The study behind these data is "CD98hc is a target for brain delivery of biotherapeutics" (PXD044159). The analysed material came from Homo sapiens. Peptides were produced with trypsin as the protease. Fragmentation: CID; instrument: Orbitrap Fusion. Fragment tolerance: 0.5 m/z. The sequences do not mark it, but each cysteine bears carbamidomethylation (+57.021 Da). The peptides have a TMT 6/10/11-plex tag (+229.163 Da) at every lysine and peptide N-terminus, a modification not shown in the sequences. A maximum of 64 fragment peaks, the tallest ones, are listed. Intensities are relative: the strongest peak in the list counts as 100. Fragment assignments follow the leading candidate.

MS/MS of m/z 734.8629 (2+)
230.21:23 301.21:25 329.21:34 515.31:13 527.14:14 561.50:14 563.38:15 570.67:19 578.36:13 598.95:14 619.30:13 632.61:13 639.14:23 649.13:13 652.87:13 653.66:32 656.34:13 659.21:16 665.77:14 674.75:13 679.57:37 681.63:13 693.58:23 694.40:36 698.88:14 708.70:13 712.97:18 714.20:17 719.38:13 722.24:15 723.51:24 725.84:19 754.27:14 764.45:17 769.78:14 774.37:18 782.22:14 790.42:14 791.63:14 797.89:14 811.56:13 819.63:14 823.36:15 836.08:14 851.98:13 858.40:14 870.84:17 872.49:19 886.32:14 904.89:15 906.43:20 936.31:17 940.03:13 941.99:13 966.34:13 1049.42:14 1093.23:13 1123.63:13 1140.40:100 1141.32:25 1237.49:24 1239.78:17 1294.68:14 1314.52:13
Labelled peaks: {"515.31": "y5", "659.21": "y7 +GS", "906.43": "y9 +SC", "1140.40": "y11 +PH", "570.67": "y11^2", "329.21": "b1 +V", "563.38": "b3 +PH", "1237.49": "b10", "1294.68": "b11 +G", "936.31": "b7-H2O", "301.21": "a1", "725.84": "precursor-H2O^2", "1141.32": "y11 M+1"}
ID: VPHSCGSPGEGR, 99%
Chemical formula: C57[13C]4H98N19[15N]O20S; Monoisotopic mass: 1467.7092 Da; Share of listed intensity explained: 29%; Cleavages seen: 6 of 11; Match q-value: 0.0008; Taxon: Homo sapiens; Observed mass: 1467.711 Da; Order not fixed by the main ion series: P2-H3, S4-C5, G6-S7, P8-E10